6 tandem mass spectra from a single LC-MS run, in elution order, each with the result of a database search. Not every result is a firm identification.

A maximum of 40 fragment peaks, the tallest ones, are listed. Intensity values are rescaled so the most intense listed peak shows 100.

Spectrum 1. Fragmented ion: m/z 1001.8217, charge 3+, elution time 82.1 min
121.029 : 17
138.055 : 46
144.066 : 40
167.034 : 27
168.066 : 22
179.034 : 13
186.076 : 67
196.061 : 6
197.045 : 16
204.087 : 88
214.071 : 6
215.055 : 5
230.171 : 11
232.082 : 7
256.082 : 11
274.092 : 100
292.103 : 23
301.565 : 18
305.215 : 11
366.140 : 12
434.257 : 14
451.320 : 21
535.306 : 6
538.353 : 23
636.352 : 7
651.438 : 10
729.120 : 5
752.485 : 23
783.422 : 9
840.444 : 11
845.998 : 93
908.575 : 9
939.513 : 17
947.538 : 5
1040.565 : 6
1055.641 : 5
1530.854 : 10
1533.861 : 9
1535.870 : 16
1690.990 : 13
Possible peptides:
1. (+304.21)-ETTFGVTLSK(+304.21) with O-linked sugar of composition HexNAc2Hex2NeuAc2 (+1312.455 Da); the site is not settled [90%]
Peak identities: 451.320 y1, 538.353 y2, 651.438 y3, 752.485 y4, 908.575 y6, 1055.641 y7, 434.257 b1, 535.306 b2, 636.352 b3, 783.422 b4, 840.444 b5, 939.513 b6, 1040.565 b7, 138.055 HexNAc fragment oxonium, 144.066 HexNAc fragment oxonium, 168.066 HexNAc-2H2O oxonium, 186.076 HexNAc-H2O oxonium, 204.087 HexNAc oxonium, 274.092 NeuAc-H2O oxonium, 292.103 NeuAc oxonium, 366.140 HexHexNAc oxonium, 845.998 Y0++, 947.538 Y1++, 1690.990 Y0, 305.215 intact tag

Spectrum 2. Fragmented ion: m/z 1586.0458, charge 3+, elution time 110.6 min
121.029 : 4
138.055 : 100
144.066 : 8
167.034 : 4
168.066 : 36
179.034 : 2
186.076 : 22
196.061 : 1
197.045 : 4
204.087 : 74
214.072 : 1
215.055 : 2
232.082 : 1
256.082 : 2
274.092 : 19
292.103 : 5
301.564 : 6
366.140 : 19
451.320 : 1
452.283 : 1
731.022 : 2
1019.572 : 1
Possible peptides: unknown

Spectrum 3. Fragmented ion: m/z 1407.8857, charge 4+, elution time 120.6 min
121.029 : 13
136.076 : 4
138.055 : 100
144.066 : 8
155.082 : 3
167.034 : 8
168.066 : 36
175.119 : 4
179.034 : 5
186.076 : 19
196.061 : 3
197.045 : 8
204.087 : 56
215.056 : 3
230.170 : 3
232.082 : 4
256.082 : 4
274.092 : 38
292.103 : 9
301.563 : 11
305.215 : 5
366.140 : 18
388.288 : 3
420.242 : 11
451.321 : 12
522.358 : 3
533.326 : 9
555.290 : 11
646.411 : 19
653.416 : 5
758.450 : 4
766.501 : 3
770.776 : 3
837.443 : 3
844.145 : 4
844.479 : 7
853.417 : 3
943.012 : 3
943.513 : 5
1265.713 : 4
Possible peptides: none found

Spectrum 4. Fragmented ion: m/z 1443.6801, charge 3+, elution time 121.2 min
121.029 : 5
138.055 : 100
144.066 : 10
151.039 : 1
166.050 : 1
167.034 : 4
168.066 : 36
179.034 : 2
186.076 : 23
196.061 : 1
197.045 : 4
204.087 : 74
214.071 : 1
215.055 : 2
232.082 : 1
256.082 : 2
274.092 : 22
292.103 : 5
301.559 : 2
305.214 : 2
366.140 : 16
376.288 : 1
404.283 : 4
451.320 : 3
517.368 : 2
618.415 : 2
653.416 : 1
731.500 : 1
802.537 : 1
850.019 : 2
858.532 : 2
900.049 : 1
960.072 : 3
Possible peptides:
1. (+304.21)-VLTLANFTTK(+304.21) plus an N-glycan near 2612 Da; its composition is open, taking the precursor as the M+1 isotope peak [90%]
Peak identities: 451.320 y1, 653.416 y3, 404.283 b1, 517.368 b2, 618.415 b3, 731.500 b4, 802.537 b5, 376.288 a1, 138.055 HexNAc fragment oxonium, 144.066 HexNAc fragment oxonium, 168.066 HexNAc-2H2O oxonium, 186.076 HexNAc-H2O oxonium, 204.087 HexNAc oxonium, 274.092 NeuAc-H2O oxonium, 292.103 NeuAc oxonium, 366.140 HexHexNAc oxonium, 858.532 Y0++, 960.072 Y1++, 305.214 intact tag

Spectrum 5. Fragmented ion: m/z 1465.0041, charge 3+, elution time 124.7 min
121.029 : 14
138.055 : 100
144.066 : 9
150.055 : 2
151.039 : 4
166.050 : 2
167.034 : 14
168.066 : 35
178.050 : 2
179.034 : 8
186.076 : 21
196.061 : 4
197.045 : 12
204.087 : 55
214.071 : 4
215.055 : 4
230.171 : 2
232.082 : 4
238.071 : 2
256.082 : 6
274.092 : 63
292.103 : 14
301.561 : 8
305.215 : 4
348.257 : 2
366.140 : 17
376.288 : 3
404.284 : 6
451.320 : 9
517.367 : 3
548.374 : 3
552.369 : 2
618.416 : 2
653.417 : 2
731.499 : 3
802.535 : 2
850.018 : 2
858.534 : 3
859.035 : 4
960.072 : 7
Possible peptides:
1. (+304.21)-VLTLANFTTK(+304.21) with an N-glycan of about 2677 Da, composition not settled [90%]
Peak identities: 451.320 y1, 552.369 y2, 653.417 y3, 404.284 b1, 517.367 b2, 618.416 b3, 731.499 b4, 802.535 b5, 376.288 a1, 138.055 HexNAc fragment oxonium, 144.066 HexNAc fragment oxonium, 168.066 HexNAc-2H2O oxonium, 186.076 HexNAc-H2O oxonium, 204.087 HexNAc oxonium, 366.140 HexHexNAc oxonium, 858.534 Y0++, 960.072 Y1++, 305.215 intact tag, 859.035 Y0++ isotope

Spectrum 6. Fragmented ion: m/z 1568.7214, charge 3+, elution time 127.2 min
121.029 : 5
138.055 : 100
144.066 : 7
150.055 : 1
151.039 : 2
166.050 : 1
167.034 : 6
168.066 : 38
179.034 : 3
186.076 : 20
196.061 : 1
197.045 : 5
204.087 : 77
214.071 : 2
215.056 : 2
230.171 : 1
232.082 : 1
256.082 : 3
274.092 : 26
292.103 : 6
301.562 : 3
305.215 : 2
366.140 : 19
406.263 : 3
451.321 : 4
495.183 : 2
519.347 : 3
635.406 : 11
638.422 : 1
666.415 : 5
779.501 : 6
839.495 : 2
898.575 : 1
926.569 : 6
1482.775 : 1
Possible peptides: unidentified

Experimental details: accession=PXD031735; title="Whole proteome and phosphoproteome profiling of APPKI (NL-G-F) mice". Origin (species): Mus musculus. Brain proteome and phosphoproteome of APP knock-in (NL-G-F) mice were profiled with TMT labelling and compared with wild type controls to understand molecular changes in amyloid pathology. Recorded for this sample: material: brain. Cleavage enzyme: trypsin. Spectra were acquired by HCD fragmentation; the instrument was Q Exactive HF.